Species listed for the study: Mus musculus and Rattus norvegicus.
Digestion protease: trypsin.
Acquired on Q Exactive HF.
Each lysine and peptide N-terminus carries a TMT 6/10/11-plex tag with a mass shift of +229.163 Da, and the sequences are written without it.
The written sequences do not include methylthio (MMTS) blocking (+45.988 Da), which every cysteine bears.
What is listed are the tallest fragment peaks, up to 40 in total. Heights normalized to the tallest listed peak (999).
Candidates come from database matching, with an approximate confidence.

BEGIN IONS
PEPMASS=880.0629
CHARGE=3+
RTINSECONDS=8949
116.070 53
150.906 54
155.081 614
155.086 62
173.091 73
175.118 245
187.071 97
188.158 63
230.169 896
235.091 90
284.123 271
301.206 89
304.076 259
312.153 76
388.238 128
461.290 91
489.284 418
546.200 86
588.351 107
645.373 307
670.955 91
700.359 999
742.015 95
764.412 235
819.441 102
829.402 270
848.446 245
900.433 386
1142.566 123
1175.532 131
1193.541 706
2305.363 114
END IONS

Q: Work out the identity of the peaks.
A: 175.118 y(1) | 700.359 y(6) | 829.402 y(7) | 900.433 y(8) | 1142.566 y(10) | 301.206 b(1) | 388.238 b(2) | 489.284 b(3) | 588.351 b(4) | 645.373 b(5) | 819.441 b(7) | 1193.541 b(11) | 1175.532 b(11)-H2O | 461.290 a(3) | 155.081 internal PG | 187.071 internal GE | 284.123 internal EPG | 304.076 internal PGC | 546.200 internal PGCLE | 230.169 cleaved tag

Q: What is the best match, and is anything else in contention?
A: ASTVGSSDSGDPGCLEAEPGELER (firm)

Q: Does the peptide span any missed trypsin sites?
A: No missed cleavages.

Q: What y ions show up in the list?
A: y1, y6, y7, y8 and y10.